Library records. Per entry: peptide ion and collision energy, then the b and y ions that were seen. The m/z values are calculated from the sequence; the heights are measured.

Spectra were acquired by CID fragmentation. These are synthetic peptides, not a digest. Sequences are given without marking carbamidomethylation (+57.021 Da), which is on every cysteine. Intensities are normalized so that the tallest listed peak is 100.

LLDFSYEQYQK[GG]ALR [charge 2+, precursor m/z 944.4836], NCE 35
#1 [288.2030,9.0] "y2"
#2 [342.2024,13.0] "b3"
#3 [359.2401,35.0] "y3"
#4 [489.2708,4.0] "b4"
#5 [575.3042,5.0] "y8^2"
#6 [576.3028,7.0] "b5"
#7 [601.3780,71.0] "y4"
#8 [656.8359,11.0] "y9^2"
#9 [700.3519,9.0] "y10^2"
#10 [729.4366,79.0] "y5"
#11 [739.3661,11.0] "b6"
#12 [765.3672,9.0] "b11^2"
#13 [773.8860,24.0] "y11^2"
#14 [800.8857,1.0] "b12^2"
#15 [831.3995,31.0] "y12^2"
#16 [857.4278,2.0] "b13^2"
#17 [868.4087,11.0] "b7"
#18 [887.9416,69.0] "y13^2"
#19 [892.4999,95.0] "y6"
#20 [996.4673,15.0] "b8"
#21 [1020.5585,92.0] "y7"
#22 [1149.6011,100.0] "y8"
#23 [1159.5306,15.0] "b9"
#24 [1287.5892,12.0] "b10"
#25 [1312.6644,55.0] "y9"
#26 [1399.6964,48.0] "y10"
#27 [1529.7271,20.0] "b11"
#28 [1546.7649,5.0] "y11"
#29 [1600.7642,10.0] "b12"
#30 [1661.7919,6.0] "y12"
#31 [1713.8483,21.0] "b13"

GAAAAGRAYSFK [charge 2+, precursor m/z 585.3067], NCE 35
#1 [200.1030,11.0] "b3"
#2 [271.1401,12.0] "b4"
#3 [278.1535,1.0] "b7^2"
#4 [294.1812,27.0] "y2"
#5 [342.1772,8.0] "b5"
#6 [381.2133,30.0] "y3"
#7 [386.2110,2.0] "y6^2"
#8 [395.2037,2.0] "b9^2"
#9 [399.1987,3.0] "b6"
#10 [414.7218,4.0] "y7^2"
#11 [438.7198,60.0] "b10^2"
#12 [450.2403,14.0] "y8^2"
#13 [485.7589,47.0] "y9^2"
#14 [512.2540,13.0] "b11^2"
#15 [521.2775,85.0] "y10^2"
#16 [544.2766,13.0] "y4"
#17 [555.2997,16.0] "b7"
#18 [556.7960,18.0] "y11^2"
#19 [615.3137,11.0] "y5"
#20 [626.3369,12.0] "b8"
#21 [771.4148,9.0] "y6"
#22 [789.4002,50.0] "b9"
#23 [828.4363,54.0] "y7"
#24 [876.4323,100.0] "b10"
#25 [899.4734,50.0] "y8"
#26 [970.5105,20.0] "y9"
#27 [1023.5007,78.0] "b11"
#28 [1041.5476,23.0] "y10"

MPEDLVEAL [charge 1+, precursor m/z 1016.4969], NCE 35
#1 [358.1431,2.0] "b3"
#2 [473.1701,9.0] "b4"
#3 [544.3341,9.0] "y5"
#4 [586.2542,18.0] "b5"
#5 [659.3610,7.0] "y6"
#6 [685.3225,60.0] "b6"
#7 [788.4036,3.0] "y7"
#8 [814.3651,54.0] "b7"
#9 [885.4022,100.0] "b8"

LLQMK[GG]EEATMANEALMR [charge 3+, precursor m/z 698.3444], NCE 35
#1 [227.1754,8.0] "b2"
#2 [245.6440,1.0] "y4^2"
#3 [306.1594,20.0] "y2"
#4 [310.1653,4.0] "y5^2"
#5 [355.2340,20.0] "b3"
#6 [367.1867,5.0] "y6^2"
#7 [402.7053,4.0] "y7^2"
#8 [419.2435,35.0] "y3"
#9 [429.2311,5.0] "b6^2"
#10 [468.2255,13.0] "y8^2"
#11 [486.2745,14.0] "b4"
#12 [490.2806,48.0] "y4"
#13 [493.7524,21.0] "b7^2"
#14 [518.7493,18.0] "y9^2"
#15 [529.2710,10.0] "b8^2"
#16 [554.2679,24.0] "y10^2"
#17 [579.7948,22.0] "b9^2"
#18 [619.3232,33.0] "y5"
#19 [645.3151,48.0] "b10^2"
#20 [680.8336,100.0] "b11^2"
#21 [683.3105,34.0] "y12^2"
#22 [728.4124,20.0] "b5"
#23 [733.3661,67.0] "y6"
#24 [737.8550,19.0] "b12^2"
#25 [802.3763,28.0] "b13^2"
#26 [804.4033,97.0] "y7"
#27 [837.8949,25.0] "b14^2"
#28 [857.4550,17.0] "b6"
#29 [869.8997,26.0] "y14^2"
#30 [894.4370,38.0] "b15^2"
#31 [933.9290,63.0] "y15^2"
#32 [935.4437,29.0] "y8"
#33 [959.9572,25.0] "b16^2"
#34 [986.4976,15.0] "b7"
#35 [990.4710,13.0] "y16^2"
#36 [1036.4915,8.0] "y9"
#37 [1057.5347,14.0] "b8"
#38 [1107.5286,3.0] "y10"
#39 [1158.5823,8.0] "b9"
#40 [1360.6599,3.0] "b11"

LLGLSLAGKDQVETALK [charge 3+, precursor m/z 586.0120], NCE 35
#1 [227.1754,5.0] "b2"
#2 [284.1969,3.0] "b3"
#3 [397.2809,2.0] "b4"
#4 [484.3130,2.0] "b5"
#5 [516.2902,1.0] "y9^2"
#6 [544.8010,6.0] "y10^2"
#7 [548.8217,2.0] "b11^2"
#8 [561.3243,4.0] "y5"
#9 [580.3195,5.0] "y11^2"
#10 [598.3559,1.0] "b12^2"
#11 [636.8615,7.0] "y12^2"
#12 [660.3926,2.0] "y6"
#13 [668.4341,2.0] "b7"
#14 [680.3776,26.0] "y13^2"
#15 [736.9196,3.0] "y14^2"
#16 [765.4303,100.0] "y15^2"
#17 [821.9724,7.0] "y16^2"

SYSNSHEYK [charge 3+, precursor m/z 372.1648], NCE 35
#1 [251.1026,9.0] "b2"
#2 [310.1761,4.0] "y2"
#3 [389.1799,1.0] "y6^2"
#4 [403.1592,1.0] "b7^2"
#5 [432.6960,100.0] "y7^2"
#6 [452.1776,3.0] "b4"
#7 [514.2276,8.0] "y8^2"

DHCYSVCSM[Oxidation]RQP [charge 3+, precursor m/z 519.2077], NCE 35
#1 [244.1292,2.0] "y2"
#2 [253.0931,1.0] "b2"
#3 [274.1365,1.0] "y4^2"
#4 [317.6525,8.0] "y5^2"
#5 [332.1132,5.0] "b5^2"
#6 [381.6474,10.0] "b6^2"
#7 [397.6678,46.0] "y6^2"
#8 [400.2303,9.0] "y3"
#9 [413.1238,1.0] "b3"
#10 [447.2020,12.0] "y7^2"
#11 [461.6628,31.0] "b7^2"
#12 [490.7180,6.0] "y8^2"
#13 [505.1787,5.0] "b8^2"
#14 [547.2657,8.0] "y4"
#15 [576.1871,4.0] "b4"
#16 [578.6965,4.0] "b9^2"
#17 [634.2977,30.0] "y5"
#18 [652.2650,2.0] "y10^2"
#19 [656.7470,9.0] "b10^2"
#20 [663.2191,14.0] "b5"
#21 [720.7763,100.0] "b11^2"
#22 [762.2875,23.0] "b6"
#23 [794.3284,18.0] "y6"
#24 [922.3182,5.0] "b7"

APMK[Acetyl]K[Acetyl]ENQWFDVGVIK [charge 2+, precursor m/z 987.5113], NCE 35
#1 [300.1376,3.0] "b3"
#2 [359.2653,4.0] "y3"
#3 [416.2867,45.0] "y4"
#4 [470.2432,23.0] "b4"
#5 [482.2686,6.0] "y8^2"
#6 [506.2500,9.0] "b8^2"
#7 [515.3552,55.0] "y5"
#8 [546.2979,2.0] "y9^2"
#9 [599.2897,25.0] "b9^2"
#10 [630.3821,72.0] "y6"
#11 [640.3487,37.0] "b5"
#12 [667.8406,31.0] "y11^2"
#13 [730.3373,25.0] "b11^2"
#14 [752.8934,7.0] "y12^2"
#15 [769.3913,44.0] "b6"
#16 [777.4505,46.0] "y7"
#17 [779.8716,18.0] "b12^2"
#18 [808.3823,42.0] "b13^2"
#19 [837.9461,47.0] "y13^2"
#20 [857.9165,17.0] "b14^2"
#21 [883.4342,42.0] "b7"
#22 [903.4664,26.0] "y14^2"
#23 [914.4586,48.0] "b15^2"
#24 [951.9927,51.0] "y15^2"
#25 [963.5298,85.0] "y8"
#26 [1011.4928,39.0] "b8"
#27 [1091.5884,29.0] "y9"
#28 [1197.5721,51.0] "b9"
#29 [1205.6313,87.0] "y10"
#30 [1334.6740,100.0] "y11"
#31 [1344.6405,44.0] "b10"
#32 [1459.6675,99.0] "b11"
#33 [1504.7794,50.0] "y12"
#34 [1558.7358,32.0] "b12"
#35 [1615.7573,14.0] "b13"
#36 [1714.8258,40.0] "b14"
#37 [1805.9254,2.0] "y14"
#38 [1827.9098,28.0] "b15"

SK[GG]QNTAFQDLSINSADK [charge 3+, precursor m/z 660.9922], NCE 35
#1 [262.1397,6.0] "y2"
#2 [330.1772,7.0] "b2"
#3 [333.1768,5.0] "y3"
#4 [337.1668,1.0] "b5^2"
#5 [367.6876,1.0] "y7^2"
#6 [372.6854,3.0] "b6^2"
#7 [420.2089,13.0] "y4"
#8 [424.2296,4.0] "y8^2"
#9 [446.2196,9.0] "b7^2"
#10 [458.2358,6.0] "b3"
#11 [481.7431,1.0] "y9^2"
#12 [510.2489,19.0] "b8^2"
#13 [534.2518,51.0] "y5"
#14 [545.7724,25.0] "y10^2"
#15 [567.7623,31.0] "b9^2"
#16 [572.2787,5.0] "b4"
#17 [619.3066,32.0] "y11^2"
#18 [624.3044,72.0] "b10^2"
#19 [647.3359,49.0] "y6"
#20 [667.8204,5.0] "b11^2"
#21 [673.3264,7.0] "b5"
#22 [705.3490,3.0] "y13^2"
#23 [724.3624,14.0] "b12^2"
#24 [734.3679,100.0] "y7"
#25 [744.3635,39.0] "b6"
#26 [762.3704,5.0] "y14^2"
#27 [781.3839,13.0] "b13^2"
#28 [824.8999,7.0] "b14^2"
#29 [826.3997,11.0] "y15^2"
#30 [847.4520,24.0] "y8"
#31 [860.4185,15.0] "b15^2"
#32 [891.4319,21.0] "b7"
#33 [917.9319,21.0] "b16^2"
#34 [962.4789,39.0] "y9"
#35 [1019.4905,4.0] "b8"
#36 [1090.5375,12.0] "y10"
#37 [1134.5175,3.0] "b9"
#38 [1237.6060,4.0] "y11"

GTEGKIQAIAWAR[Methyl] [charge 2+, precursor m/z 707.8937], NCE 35
#1 [260.1717,7.0] "y2"
#2 [288.1190,2.0] "b3"
#3 [345.1405,5.0] "b4"
#4 [415.2376,3.0] "y7^2"
#5 [446.2510,13.0] "y3"
#6 [471.7796,4.0] "y8^2"
#7 [473.2354,11.0] "b5"
#8 [485.2718,5.0] "b10^2"
#9 [517.2881,23.0] "y4"
#10 [535.8271,9.0] "y9^2"
#11 [564.3378,30.0] "y10^2"
#12 [578.3115,8.0] "b11^2"
#13 [586.3195,24.0] "b6"
#14 [613.8300,8.0] "b12^2"
#15 [628.8591,9.0] "y11^2"
#16 [630.3722,19.0] "y5"
#17 [679.3830,100.0] "y12^2"
#18 [701.4093,25.0] "y6"
#19 [714.3781,2.0] "b7"
#20 [785.4152,14.0] "b8"
#21 [829.4679,60.0] "y7"
#22 [898.4993,10.0] "b9"
#23 [942.5519,60.0] "y8"
#24 [969.5364,7.0] "b10"
#25 [1070.6470,7.0] "y9"
#26 [1127.6683,4.0] "y10"
#27 [1155.6157,10.0] "b11"
#28 [1226.6528,6.0] "b12"

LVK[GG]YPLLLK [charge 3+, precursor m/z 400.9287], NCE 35
#1 [147.1128,3.0] "y1"
#2 [187.1441,3.0] "y3^2"
#3 [213.1598,23.0] "b2"
#4 [228.1525,8.0] "b3^2"
#5 [243.6861,3.0] "y4^2"
#6 [260.1969,8.0] "y2"
#7 [292.2125,88.0] "y5^2"
#8 [309.6841,46.0] "b4^2"
#9 [358.2105,19.0] "b5^2"
#10 [373.2809,69.0] "y3"
#11 [414.7525,20.0] "b6^2"
#12 [455.2976,6.0] "b3"
#13 [471.2946,42.0] "b7^2"
#14 [486.3650,23.0] "y4"
#15 [494.8131,100.0] "y7^2"
#16 [527.8366,1.0] "b8^2"
#17 [544.3474,52.0] "y8^2"
#18 [583.4178,64.0] "y5"
#19 [618.3610,28.0] "b4"
#20 [715.4138,2.0] "b5"
#21 [746.4811,3.0] "y6"
#22 [828.4978,2.0] "b6"